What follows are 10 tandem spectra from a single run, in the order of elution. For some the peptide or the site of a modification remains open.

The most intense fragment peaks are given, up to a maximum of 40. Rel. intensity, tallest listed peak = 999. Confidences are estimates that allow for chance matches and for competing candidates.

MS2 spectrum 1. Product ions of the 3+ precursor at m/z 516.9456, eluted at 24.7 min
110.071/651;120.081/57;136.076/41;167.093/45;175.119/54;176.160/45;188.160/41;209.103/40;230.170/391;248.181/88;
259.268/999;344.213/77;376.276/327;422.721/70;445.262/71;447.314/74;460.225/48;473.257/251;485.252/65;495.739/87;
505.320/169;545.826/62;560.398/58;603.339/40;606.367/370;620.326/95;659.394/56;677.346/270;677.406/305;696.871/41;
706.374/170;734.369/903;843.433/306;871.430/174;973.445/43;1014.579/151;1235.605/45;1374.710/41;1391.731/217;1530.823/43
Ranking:
* (tmt)-NEFGGHATEK(tmt) selected as M+1	high, 99%
Mods: a TMT 6/10/11-plex tag on the N-terminus and a TMT 6/10/11-plex tag on K10
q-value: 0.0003
Stretches of unproven order: none
Ion assignments: imm H at 110.07, imm F at 120.08, internal-HA at 209.10, intact tag at 230.17, b1+ at 344.21, y1+ at 376.28, a2+ at 445.26, b2+ at 473.26, y2+ at 505.32, y3+ at 606.37, b3+ at 620.33, y4-H2O+ at 659.39, b4+ at 677.35, y4+ at 677.41, a5+ at 706.37, b5+ at 734.37, a6+ at 843.43, b6+ at 871.43

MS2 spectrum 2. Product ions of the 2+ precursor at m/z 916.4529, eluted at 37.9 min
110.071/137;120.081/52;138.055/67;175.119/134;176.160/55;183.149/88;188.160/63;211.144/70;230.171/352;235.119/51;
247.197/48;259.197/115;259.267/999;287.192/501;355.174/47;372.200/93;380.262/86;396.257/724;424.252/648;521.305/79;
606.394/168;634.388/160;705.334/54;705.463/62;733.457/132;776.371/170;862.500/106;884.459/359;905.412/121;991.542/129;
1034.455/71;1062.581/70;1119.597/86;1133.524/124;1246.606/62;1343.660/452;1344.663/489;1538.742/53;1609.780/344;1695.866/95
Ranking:
* (tmt)-GHPIVEEAGFENM(ox)R selected as M+1	high, 99%
Mods: a TMT 6/10/11-plex tag on the N-terminus and oxidation on M13
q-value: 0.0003
Stretches of unproven order: F10-M13
Ion assignments: imm H at 110.07, imm F at 120.08, y1+ at 175.12, intact tag at 230.17, a1+ at 259.20, b1+ at 287.19, y3-CH4SO+ at 372.20, a2+ at 396.26, b2+ at 424.25, b3+ at 521.31, a4+ at 606.39, b4+ at 634.39, y6-CH4SO+ at 705.33, a5+ at 705.46, b5+ at 733.46, y7-CH4SO+ at 776.37, b6+ at 862.50, y8-CH4SO+ at 905.41, b7+ at 991.54, y9-CH4SO+ at 1034.46, b8+ at 1062.58, b9+ at 1119.60, y10-CH4SO+ at 1133.52, y11-CH4SO+ at 1246.61, y12-CH4SO+ at 1343.66, y12-CH4SO+ isotope at 1344.66

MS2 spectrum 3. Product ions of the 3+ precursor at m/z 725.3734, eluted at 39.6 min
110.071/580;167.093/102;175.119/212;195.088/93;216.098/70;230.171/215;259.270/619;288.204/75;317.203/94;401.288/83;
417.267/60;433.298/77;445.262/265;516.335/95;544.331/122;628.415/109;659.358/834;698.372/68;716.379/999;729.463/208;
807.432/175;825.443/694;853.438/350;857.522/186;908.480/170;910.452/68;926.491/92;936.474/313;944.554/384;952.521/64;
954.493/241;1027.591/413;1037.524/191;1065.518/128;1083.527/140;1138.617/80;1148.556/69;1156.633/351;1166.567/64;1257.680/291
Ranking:
* (tmt)-SQVN(deam)GHTEM(ox)SQTNIILR	high, 99%
Mods: a TMT 6/10/11-plex tag on the N-terminus, deamidation on N4 and oxidation on M9
Precursor error: -0.8 ppm
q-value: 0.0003
Stretches of unproven order: N13-I14
Ion assignments: imm H at 110.07, internal-GH-CO at 167.09, y1+ at 175.12, internal-GH at 195.09, internal-SQ at 216.10, intact tag at 230.17, y2+ at 288.20, b1+ at 317.20, y3+ at 401.29, a2+ at 417.27, b2+ at 445.26, a3+ at 516.34, b3+ at 544.33, y5+ at 628.42, b4+ at 659.36, b5-H2O+ at 698.37, b5+ at 716.38, y6+ at 729.46, a6+ at 825.44, b6+ at 853.44, y7+ at 857.52, a7+ at 926.49, b7-H2O+ at 936.47, y8+ at 944.55, b7+ at 954.49, y9-CH4SO+ at 1027.59, b8-H2O+ at 1065.52, b8+ at 1083.53, y10-CH4SO+ at 1156.63, b9-CH4SO+ at 1166.57, y11-CH4SO+ at 1257.68

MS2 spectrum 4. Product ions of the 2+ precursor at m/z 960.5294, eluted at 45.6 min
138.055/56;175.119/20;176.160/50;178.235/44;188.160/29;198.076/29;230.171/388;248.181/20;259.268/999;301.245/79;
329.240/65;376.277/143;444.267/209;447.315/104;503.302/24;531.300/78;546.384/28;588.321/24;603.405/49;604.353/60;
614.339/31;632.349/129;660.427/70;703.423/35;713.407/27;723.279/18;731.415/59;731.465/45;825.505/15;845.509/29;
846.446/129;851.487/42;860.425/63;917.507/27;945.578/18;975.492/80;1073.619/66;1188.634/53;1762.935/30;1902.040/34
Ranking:
* (tmt)-VDSTVN(deam)EVNAGGVAK(tmt) selected as M+1	fairly high, 90%
Mods: a TMT 6/10/11-plex tag on the N-terminus, deamidation on N6 and a TMT 6/10/11-plex tag on K15
Stretches of unproven order: none
Ion assignments: intact tag at 230.17, a1+ at 301.25, b1+ at 329.24, y1+ at 376.28, b2+ at 444.27, y2+ at 447.32, a3+ at 503.30, b3+ at 531.30, y3+ at 546.38, y4+ at 603.41, a4+ at 604.35, b4-H2O+ at 614.34, b4+ at 632.35, y5+ at 660.43, a5+ at 703.42, b5-H2O+ at 713.41, b5+ at 731.42, y6+ at 731.47, y7+ at 845.51, b6+ at 846.45, b7+ at 975.49, y9+ at 1073.62

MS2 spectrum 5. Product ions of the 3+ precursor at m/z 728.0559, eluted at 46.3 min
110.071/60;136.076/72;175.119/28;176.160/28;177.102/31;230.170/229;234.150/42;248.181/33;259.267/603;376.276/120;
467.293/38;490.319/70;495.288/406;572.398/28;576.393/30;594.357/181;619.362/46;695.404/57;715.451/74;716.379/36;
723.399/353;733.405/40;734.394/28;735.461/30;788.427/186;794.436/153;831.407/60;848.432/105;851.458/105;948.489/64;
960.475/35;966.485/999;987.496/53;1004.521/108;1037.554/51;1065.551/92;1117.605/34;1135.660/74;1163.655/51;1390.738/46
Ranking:
* (tmt)-GAHVEAGDVLGVN(deam)NEK(tmt)N	medium, 75%
* (tmt)-GAHVEAGDVLGVNN(deam)EK(tmt)N	very low, 25%
Too few site-determining ions to place the modification firmly.
Ion assignments for the leading candidate: imm H at 110.07, intact tag at 230.17, a3+ at 467.29, y2+ at 490.32, b3+ at 495.29, b4+ at 594.36, y3+ at 619.36, a5+ at 695.40, y4-NH3+ at 716.38, b5+ at 723.40, y4+ at 733.41, b6+ at 794.44, y5-NH3+ at 831.41, y5+ at 848.43, b7+ at 851.46, y16++ at 948.49, b8+ at 966.49, y7-NH3+ at 987.50, y7+ at 1004.52, a9+ at 1037.55, b9+ at 1065.55, y8+ at 1117.61

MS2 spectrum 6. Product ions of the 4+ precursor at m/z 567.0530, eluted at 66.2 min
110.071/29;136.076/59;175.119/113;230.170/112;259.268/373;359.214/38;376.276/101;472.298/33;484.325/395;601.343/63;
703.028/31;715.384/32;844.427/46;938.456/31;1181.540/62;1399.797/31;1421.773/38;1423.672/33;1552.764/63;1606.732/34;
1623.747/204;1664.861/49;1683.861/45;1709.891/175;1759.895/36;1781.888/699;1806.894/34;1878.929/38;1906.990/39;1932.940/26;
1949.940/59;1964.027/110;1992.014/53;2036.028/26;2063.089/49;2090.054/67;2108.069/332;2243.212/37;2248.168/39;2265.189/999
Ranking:
* (tmt)-EIENEWEQK(tmt)DPLVR and a sodium ion in place of a proton (+21.982 Da), position not fixed by the fragments	fairly high, 90%
Ion assignments: y1+ at 175.12, intact tag at 230.17, b1+ at 359.21, b2+ at 472.30, y4+ at 484.33, b3+ at 601.34, b4+ at 715.38, b5+ at 844.43, b7+ at 1181.54, y9+ at 1421.77, y11+ at 1664.86, b10+ at 1781.89, b11+ at 1878.93, y13+ at 1906.99, a12+ at 1964.03, b12+ at 1992.01, precursor+ at 2265.19

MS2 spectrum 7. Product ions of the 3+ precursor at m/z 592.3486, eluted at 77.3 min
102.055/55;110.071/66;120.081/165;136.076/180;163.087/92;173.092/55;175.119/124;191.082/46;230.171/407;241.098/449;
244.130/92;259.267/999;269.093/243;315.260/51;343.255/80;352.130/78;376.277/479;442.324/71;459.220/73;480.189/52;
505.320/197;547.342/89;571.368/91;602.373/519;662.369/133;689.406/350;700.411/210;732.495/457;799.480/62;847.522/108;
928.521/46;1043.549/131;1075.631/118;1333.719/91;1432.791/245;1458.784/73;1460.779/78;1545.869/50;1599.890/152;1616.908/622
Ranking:
* (tmt)-IVEEVEN(deam)SLK(tmt)R	high, 99%
Mods: a TMT 6/10/11-plex tag on the N-terminus, deamidation on N7 and a TMT 6/10/11-plex tag on K10
Precursor error: -0.1 ppm
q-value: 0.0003
Stretches of unproven order: S8-K10
Ion assignments: imm E at 102.06, y1+ at 175.12, intact tag at 230.17, a1+ at 315.26, b1+ at 343.26, b2+ at 442.32, b3+ at 571.37, b4+ at 700.41, y4+ at 732.50, b5+ at 799.48, y5+ at 847.52, b6+ at 928.52, b7+ at 1043.55, y7+ at 1075.63, y9+ at 1333.72, y10+ at 1432.79

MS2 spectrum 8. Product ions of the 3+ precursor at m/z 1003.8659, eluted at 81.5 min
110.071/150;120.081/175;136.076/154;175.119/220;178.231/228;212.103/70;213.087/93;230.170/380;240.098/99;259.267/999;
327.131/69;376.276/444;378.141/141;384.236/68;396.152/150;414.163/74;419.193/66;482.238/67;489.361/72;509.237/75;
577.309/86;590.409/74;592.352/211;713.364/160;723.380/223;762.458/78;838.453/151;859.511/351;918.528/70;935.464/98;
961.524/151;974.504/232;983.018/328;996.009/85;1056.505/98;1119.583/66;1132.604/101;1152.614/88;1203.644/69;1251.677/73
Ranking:
* TAAHTIQPDIAFGVDVGIAGDTPGISEK(tmt)	fairly high, 90%
Mods: a TMT 6/10/11-plex tag on K28
Precursor error: +3.4 ppm
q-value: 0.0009
Stretches of unproven order: T1-T5, I6-Q7, P8-D9, I10-A11, F12-I18, G20-T22, G24-I25, S26-E27
Ion assignments: imm H at 110.07, imm F at 120.08, intact tag at 230.17, y1+ at 376.28, internal-FGVD at 419.19, b5+ at 482.24, b6-H2O+ at 577.31, y3+ at 592.35, b7+ at 723.38, y5+ at 762.46, y6+ at 859.51, b9+ at 935.46, b11+ at 1119.58, y9+ at 1132.60, y10+ at 1203.64

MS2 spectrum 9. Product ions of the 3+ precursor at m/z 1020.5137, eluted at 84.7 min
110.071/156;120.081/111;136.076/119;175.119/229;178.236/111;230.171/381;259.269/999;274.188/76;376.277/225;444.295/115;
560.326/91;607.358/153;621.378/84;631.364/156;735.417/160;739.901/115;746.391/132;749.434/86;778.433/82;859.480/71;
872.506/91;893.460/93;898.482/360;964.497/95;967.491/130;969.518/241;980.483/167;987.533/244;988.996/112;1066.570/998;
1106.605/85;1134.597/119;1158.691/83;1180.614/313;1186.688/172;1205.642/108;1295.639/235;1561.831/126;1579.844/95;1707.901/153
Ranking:
* GALDASK(tmt)DFATSELEDNPAYQYAVVR	high, 99%
Mods: a TMT 6/10/11-plex tag on K7
Precursor error: +3.5 ppm
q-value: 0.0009
Stretches of unproven order: G1-K7, T11-E15, A23-V24
Ion assignments: imm F at 120.08, imm Y at 136.08, y1+ at 175.12, intact tag at 230.17, y2+ at 274.19, y4+ at 444.30, internal-SK(tmt)D at 560.33, y5+ at 607.36, internal-DASK(tmt) at 631.36, y6+ at 735.42, b7+ at 872.51, y7+ at 898.48, y8+ at 969.52, b8+ at 987.53, y9+ at 1066.57, a9+ at 1106.61, b9+ at 1134.60, y10+ at 1180.61, b10+ at 1205.64, y11+ at 1295.64

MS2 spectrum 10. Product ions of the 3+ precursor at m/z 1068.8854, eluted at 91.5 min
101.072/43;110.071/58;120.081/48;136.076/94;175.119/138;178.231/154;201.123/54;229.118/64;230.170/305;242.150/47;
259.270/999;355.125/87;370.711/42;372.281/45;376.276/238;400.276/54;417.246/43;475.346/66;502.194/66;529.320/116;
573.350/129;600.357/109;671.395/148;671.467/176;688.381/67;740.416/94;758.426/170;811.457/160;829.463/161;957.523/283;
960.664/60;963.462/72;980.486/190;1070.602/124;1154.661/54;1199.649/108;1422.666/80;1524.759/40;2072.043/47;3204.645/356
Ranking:
* (tmt)-GLEAASAQLEVIQIEGQAADYEDRIER selected as M+1	high, 98%
Mods: a TMT 6/10/11-plex tag on the N-terminus
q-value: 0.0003
Stretches of unproven order: G1-L2, V11-E15, G16-D20, Y21-E22, I25-E26
Ion assignments: imm Q at 101.07, imm Y at 136.08, y1+ at 175.12, internal-EV-CO at 201.12, internal-EV at 229.12, intact tag at 230.17, internal-QL at 242.15, a2+ at 372.28, b2+ at 400.28, y3+ at 417.25, b3+ at 529.32, y4+ at 573.35, b4+ at 600.36, b5+ at 671.40, y5+ at 688.38, b6-H2O+ at 740.42, b6+ at 758.43, b7-H2O+ at 811.46, b7+ at 829.46, b8+ at 957.52, y7-NH3+ at 963.46, y7+ at 980.49, b9+ at 1070.60, b10+ at 1199.65, y12+ at 1422.67

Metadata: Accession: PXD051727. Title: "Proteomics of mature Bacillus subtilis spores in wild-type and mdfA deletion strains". The sample analysed here came from Bacillus subtilis PY79. Proteins were digested with trypsin. For these measurements the instrument was Orbitrap Fusion.